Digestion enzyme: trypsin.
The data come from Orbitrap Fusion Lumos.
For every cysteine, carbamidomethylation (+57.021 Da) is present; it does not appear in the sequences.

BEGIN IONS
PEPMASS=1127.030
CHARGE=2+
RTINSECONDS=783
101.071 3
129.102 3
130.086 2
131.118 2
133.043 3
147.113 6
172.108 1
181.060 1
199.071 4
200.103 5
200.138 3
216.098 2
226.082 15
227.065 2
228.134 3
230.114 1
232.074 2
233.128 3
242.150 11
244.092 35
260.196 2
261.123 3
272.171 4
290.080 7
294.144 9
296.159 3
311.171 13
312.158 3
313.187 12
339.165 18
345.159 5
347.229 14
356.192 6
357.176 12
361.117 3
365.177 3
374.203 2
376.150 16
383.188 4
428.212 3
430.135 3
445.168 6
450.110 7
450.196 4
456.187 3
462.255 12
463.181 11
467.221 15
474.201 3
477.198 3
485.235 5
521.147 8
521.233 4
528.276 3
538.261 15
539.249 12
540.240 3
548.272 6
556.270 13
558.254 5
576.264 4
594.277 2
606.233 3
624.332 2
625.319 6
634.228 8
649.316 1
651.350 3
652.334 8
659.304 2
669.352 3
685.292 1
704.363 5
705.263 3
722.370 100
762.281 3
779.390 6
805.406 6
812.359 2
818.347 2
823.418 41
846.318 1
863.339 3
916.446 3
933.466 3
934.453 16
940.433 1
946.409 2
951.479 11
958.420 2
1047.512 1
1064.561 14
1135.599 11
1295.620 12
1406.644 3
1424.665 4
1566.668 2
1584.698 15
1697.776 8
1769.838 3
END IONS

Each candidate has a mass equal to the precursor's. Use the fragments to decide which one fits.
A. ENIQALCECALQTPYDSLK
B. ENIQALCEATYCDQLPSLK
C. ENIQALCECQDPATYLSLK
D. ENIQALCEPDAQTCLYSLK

Answer: A, ENIQALCECALQTPYDSLK. Matched b and y ions stand at 20 for A, 13 for B, 14 for C and 13 for D.

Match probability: 99%
Fragment assignments: 722.370 -> y_6, 823.418 -> y_7, 244.092 -> b_2, 339.165 -> b_3-H2O, 934.453 -> y_8-NH3, 376.150 -> int PYD, 226.082 -> b_2-H2O, 538.261 -> b_5-H2O, 1584.698 -> y_13, 467.221 -> b_4-H2O, 1064.561 -> y_9, 347.229 -> y_3, 556.270 -> b_5, 1295.620 -> y_11, 462.255 -> y_4, 539.249 -> b_5-NH3, 357.176 -> b_3, 313.187 -> int IQA, 1135.599 -> y_10, 242.150 -> int IQ, 951.479 -> y_8, 463.181 -> int PYDS, 1697.776 -> y_14, 652.334 -> b_6-NH3, 521.147 -> int CECA, 450.110 -> int CEC, 290.080 -> int CE, 625.319 -> y_5, 805.406 -> y_7-H2O, 356.192 -> int NIQ, 147.113 -> y_1, 485.235 -> b_4, 200.103 -> int QA, 345.159 -> int ALC, 704.363 -> y_6-H2O, 1424.665 -> y_12, 576.264 -> int PYDSL, 477.198 -> int TPYD, 933.466 -> y_8-H2O, 474.201 -> int ALCE, 669.352 -> b_6, 133.043 -> imm C(cam), 228.134 -> int NI, 233.128 -> int PY-CO, 200.138 -> int NI-CO, 651.350 -> b_6-H2O, 528.276 -> a_5, 261.123 -> int PY, 101.071 -> imm Q, 361.117 -> int ECA, 129.102 -> y_1-H2O, 130.086 -> y_1-NH3, 812.359 -> b_7-NH3, 260.196 -> y_2, 216.098 -> a_2, 958.420 -> b_8, 227.065 -> b_2-NH3, 232.074 -> int CA, 172.108 -> int QA-CO, 230.114 -> int QT